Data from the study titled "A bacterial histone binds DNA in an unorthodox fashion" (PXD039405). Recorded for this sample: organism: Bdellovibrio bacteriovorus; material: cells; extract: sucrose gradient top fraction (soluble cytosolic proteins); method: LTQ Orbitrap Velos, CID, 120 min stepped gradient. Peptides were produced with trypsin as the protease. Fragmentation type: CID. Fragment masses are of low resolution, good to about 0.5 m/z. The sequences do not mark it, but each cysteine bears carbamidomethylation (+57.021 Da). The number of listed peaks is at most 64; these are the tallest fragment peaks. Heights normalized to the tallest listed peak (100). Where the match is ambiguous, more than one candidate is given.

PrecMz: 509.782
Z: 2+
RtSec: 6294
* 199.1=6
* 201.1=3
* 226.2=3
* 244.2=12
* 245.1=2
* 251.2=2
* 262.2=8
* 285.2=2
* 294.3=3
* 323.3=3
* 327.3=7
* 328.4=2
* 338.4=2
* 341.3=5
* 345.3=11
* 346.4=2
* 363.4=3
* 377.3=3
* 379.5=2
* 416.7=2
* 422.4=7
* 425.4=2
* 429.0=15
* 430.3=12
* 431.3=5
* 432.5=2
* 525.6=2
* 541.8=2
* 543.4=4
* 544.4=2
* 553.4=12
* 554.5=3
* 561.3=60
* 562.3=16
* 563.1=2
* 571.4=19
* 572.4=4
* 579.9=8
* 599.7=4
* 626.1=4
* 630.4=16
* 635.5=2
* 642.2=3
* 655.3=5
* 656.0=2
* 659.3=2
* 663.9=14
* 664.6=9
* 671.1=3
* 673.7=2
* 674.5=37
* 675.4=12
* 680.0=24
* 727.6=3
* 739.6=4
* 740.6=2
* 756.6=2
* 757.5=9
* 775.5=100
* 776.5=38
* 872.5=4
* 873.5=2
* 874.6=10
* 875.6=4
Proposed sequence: SGVTLLWDK
Certainty: very strong
Not ruled out: n/a
Modifications: none | Share of listed intensity explained: 69% | Taxon: Bdellovibrio bacteriovorus | Observed mass: 1017.549 Da | Residues whose order the peaks leave open: S1-G2
Fragment ions: b3-H2O 226.2 | b3 244.2 | y2 262.2 | b4-H2O 327.3 | b4 345.3 | y7-H2O++ 429.0 | a5 or y3-H2O 430.3 | b6-H2O 553.4 | b6-H2O 13C 554.5 | y4 561.3 | y4 13C 562.3 | b6 571.4 | b6 13C 572.4 | y5 674.5 | y5 13C 675.4 | b7 757.5 | y6 775.5 | y6 13C 776.5 | b8 872.5 | b8 13C 873.5 | y7 874.6 | y7 13C 875.6